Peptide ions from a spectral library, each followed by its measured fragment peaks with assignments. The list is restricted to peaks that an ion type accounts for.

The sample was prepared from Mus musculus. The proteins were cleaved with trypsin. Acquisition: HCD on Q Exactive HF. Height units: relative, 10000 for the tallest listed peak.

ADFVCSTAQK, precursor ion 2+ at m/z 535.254
101.072  732 = Imm-Q
120.081  10000 = Imm-F
129.102  2781 = y1-H2O
130.087  1733 = y1-NH3
147.113  2930 = y1
159.077  1208 = a2
187.071  1686 = b2
203.085  745 = internal VC
219.149  2036 = internal FV-CO
247.146  696 = internal FV
334.140  1898 = b3
346.210  816 = y3
637.298  8125 = y6
736.365  3716 = y7
883.430  1744 = y8
ID confidence: 0.99

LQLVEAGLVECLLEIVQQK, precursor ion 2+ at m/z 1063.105
185.165  676 = internal LV-CO
213.160  957 = internal LV
214.155  529 = a2
225.123  1047 = b2-NH3
242.150  10000 = b2
275.171  742 = y2
300.155  530 = internal VEA
341.218  1131 = internal QLV
342.201  731 = internal LVE
355.234  6665 = b3
371.192  740 = internal EAGL
385.218  1121 = y3-H2O
386.203  1306 = y3-NH3
403.230  1526 = y3
413.240  635 = internal LVEA
454.302  1310 = b4
470.261  1173 = internal QLVE
502.299  2627 = y4
583.346  1328 = b5
615.386  1658 = y5
654.381  630 = b6
711.404  1179 = b7
744.427  1609 = y6
824.487  907 = b8
857.502  1075 = y7
1073.604  1436 = y9
1202.646  3308 = y10
1301.716  3301 = y11
1414.801  924 = y12
1471.822  3035 = y13
1542.860  2074 = y14
1671.900  1826 = y15
1770.980  703 = y16
ID confidence: 0.99

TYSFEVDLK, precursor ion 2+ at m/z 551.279
120.081  1637 = Imm-F
129.102  1495 = y1-H2O
130.086  831 = y1-NH3
136.076  2438 = Imm-Y
147.113  1533 = y1
207.113  476 = internal SF-CO
235.107  684 = internal SF
237.123  10000 = a2
260.197  1793 = y2
265.118  1415 = b2
344.146  328 = internal EVD
364.150  900 = internal SFE
375.224  893 = y3
474.293  681 = y4
603.335  710 = y5
750.406  1049 = y6
819.418  292 = y7-H2O
837.436  4626 = y7
ID confidence: 0.99